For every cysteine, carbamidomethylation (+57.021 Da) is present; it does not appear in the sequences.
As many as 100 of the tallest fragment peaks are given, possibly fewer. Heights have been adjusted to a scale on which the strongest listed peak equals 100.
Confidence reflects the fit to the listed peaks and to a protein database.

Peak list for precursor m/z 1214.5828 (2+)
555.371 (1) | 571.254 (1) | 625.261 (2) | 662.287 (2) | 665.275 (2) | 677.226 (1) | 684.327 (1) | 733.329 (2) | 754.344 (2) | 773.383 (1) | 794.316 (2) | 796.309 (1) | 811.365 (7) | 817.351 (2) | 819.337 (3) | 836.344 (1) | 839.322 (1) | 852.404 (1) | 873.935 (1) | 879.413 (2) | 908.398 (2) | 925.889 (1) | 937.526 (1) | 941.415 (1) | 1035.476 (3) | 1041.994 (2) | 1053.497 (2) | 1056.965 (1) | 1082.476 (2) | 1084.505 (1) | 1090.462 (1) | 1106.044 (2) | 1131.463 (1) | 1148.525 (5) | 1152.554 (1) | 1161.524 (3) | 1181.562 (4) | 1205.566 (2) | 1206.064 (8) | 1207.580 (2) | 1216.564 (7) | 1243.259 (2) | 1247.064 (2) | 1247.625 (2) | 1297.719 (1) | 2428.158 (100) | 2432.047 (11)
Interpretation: AFCTGQELQLVQLEGGGGSGTYR (90%)
Elemental formula: C103H162N30O36S
Calculated mass: 2427.1489 Da
Mass error: +0.9 ppm
Explained intensity: 68%
Cleavages seen: 8 of 22
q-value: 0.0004
From protein: EH domain-binding protein 1-like protein 1 (Ehbp1l1, Q99MS7)
Location: 1313-1335
Species: Mus musculus
Measured neutral mass: 2427.151 Da
Order not fixed by the main ion series: A1-Q6, L8-Q9, L13-E14, G16-R23
What each peak is: b6 665.275, y8 754.344, b7 794.316, y9 811.365, y17-NH3++ 873.935, b9 1035.476, y11 1053.497, b10 1148.525, y12 1181.562, parent-H2O++ 1205.566, parent-NH3++ 1206.064, b11 1247.625, parent 2428.158

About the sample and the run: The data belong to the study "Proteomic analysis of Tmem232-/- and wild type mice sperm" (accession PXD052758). Source species: Mus musculus. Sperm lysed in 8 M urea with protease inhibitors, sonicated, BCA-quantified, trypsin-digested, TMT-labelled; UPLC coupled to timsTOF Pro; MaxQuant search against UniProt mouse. Sample details: material: sperm from caudal epididymis; time: 8 weeks old; multiplexed genotypes: Tmem232 knockout and wild type. Enzyme used for proteolysis: trypsin. Measured on timsTOF Pro. Note that fragments of known charge are reported as if singly charged.